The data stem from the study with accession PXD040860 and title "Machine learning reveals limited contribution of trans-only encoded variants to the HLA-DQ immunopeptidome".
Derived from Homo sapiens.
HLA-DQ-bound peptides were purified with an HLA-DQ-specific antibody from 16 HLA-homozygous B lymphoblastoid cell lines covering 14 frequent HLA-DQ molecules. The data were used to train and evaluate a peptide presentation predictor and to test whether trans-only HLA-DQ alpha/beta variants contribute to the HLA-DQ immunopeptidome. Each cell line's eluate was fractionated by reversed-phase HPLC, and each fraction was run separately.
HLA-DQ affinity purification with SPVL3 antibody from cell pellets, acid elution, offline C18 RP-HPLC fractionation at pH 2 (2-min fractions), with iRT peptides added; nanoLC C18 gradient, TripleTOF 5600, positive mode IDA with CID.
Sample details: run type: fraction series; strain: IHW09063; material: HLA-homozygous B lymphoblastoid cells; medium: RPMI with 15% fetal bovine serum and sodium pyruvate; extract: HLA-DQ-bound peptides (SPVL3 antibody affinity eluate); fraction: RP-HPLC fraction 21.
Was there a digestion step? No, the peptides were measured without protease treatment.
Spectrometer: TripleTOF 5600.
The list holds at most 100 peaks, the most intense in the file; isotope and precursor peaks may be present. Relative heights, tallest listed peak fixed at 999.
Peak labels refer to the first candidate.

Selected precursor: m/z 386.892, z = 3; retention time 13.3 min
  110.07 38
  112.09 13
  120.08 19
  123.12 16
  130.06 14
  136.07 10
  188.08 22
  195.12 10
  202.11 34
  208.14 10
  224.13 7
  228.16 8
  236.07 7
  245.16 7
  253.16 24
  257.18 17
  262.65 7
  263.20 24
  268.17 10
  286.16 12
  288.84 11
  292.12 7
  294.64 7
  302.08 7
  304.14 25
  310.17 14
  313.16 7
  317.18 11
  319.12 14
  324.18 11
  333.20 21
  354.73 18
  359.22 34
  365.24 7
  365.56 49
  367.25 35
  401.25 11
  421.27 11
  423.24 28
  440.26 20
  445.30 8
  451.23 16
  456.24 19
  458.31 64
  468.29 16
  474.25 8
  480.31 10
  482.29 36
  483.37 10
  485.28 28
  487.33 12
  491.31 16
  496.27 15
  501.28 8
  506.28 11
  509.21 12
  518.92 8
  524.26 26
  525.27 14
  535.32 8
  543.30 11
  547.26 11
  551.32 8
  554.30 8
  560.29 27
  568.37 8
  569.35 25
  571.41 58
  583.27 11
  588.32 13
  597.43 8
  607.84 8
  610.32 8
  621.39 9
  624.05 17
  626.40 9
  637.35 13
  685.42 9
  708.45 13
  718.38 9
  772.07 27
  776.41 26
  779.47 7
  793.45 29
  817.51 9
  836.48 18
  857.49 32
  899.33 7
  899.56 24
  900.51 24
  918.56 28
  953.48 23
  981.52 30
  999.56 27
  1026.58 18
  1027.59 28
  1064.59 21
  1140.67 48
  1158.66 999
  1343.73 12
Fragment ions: 110.07 = Imm-H; 112.09 = Imm-R-NH3; 120.08 = Imm-F; 294.64 = b4++; 304.14 = b2+; 354.73 = y6++; 365.56 = precursor-CH4SO+++; 451.23 = b3+; 456.24 = b7-NH3++; 458.31 = y4+; 571.41 = y5+; 708.45 = y6+; 857.49 = b6+; 1027.59 = b8+; 1158.66 = precursor+
Best match: RM[Oxidation]FHIRAVI (highly likely)
Calculated mass: 1157.6492 Da
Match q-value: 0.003
Source protein: HLA class II histocompatibility antigen, DP alpha 1 chain (HLA-DPA1, P20036)
Observed mass: 1157.654 Da